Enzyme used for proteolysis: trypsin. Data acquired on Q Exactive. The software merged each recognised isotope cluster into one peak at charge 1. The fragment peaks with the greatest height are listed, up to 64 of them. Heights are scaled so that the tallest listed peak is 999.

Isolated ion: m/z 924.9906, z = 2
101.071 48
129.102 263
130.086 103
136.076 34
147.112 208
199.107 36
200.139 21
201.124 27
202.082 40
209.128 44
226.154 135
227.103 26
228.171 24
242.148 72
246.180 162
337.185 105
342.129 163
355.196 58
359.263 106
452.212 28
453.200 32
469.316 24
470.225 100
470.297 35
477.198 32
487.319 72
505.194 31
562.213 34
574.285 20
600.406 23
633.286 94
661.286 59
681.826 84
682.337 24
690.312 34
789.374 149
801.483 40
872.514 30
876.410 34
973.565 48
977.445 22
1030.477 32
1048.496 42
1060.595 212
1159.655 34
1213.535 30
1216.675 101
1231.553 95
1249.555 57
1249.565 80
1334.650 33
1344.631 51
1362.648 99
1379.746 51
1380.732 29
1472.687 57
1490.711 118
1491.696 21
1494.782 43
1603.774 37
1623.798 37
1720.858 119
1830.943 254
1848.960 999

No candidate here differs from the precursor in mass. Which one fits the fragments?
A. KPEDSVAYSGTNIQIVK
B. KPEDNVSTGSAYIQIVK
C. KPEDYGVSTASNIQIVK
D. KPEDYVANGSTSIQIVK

C - KPEDYGVSTASNIQIVK. Matched b and y ions stand at 19 for A, 17 for B, 29 for C and 19 for D.

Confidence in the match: confident
Assignments:
| m/z | ion |
|---|---|
| 101.071 | Imm-Q |
| 129.102 | y1-H2O |
| 130.086 | y1-NH3 |
| 136.076 | Imm-Y |
| 147.112 | y1 |
| 199.107 | internal PE-CO |
| 202.082 | internal SN |
| 209.128 | b2-NH3 |
| 226.154 | b2 |
| 227.103 | internal PE |
| 228.171 | y2-H2O |
| 242.148 | internal IQ |
| 246.180 | y2 |
| 337.185 | b3-H2O |
| 342.129 | internal PED |
| 355.196 | b3 |
| 359.263 | y3 |
| 452.212 | b4-H2O |
| 453.200 | b4-NH3 |
| 470.225 | b4 |
| 470.297 | y4-NH3 |
| 487.319 | y4 |
| 505.194 | internal PEDY |
| 562.213 | internal PEDYG |
| 600.406 | y5 |
| 633.286 | b5 |
| 681.826 | b13(2+) |
| 690.312 | b6 |
| 789.374 | b7 |
| 801.483 | y7 |
| 872.514 | y8 |
| 876.410 | b8 |
| 973.565 | y9 |
| 977.445 | b9 |
| 1030.477 | b10-H2O |
| 1048.496 | b10 |
| 1060.595 | y10 |
| 1159.655 | y11 |
| 1216.675 | y12 |
| 1231.553 | b12-H2O |
| 1249.565 | b12 |
| 1334.650 | a13 |
| 1344.631 | b13-H2O |
| 1362.648 | b13 |
| 1379.746 | y13 |
| 1472.687 | b14-H2O |
| 1490.711 | b14 |
| 1494.782 | y14 |
| 1603.774 | b15 |
| 1623.798 | y15 |
| 1720.858 | y16 |
| 1848.960 | precursor |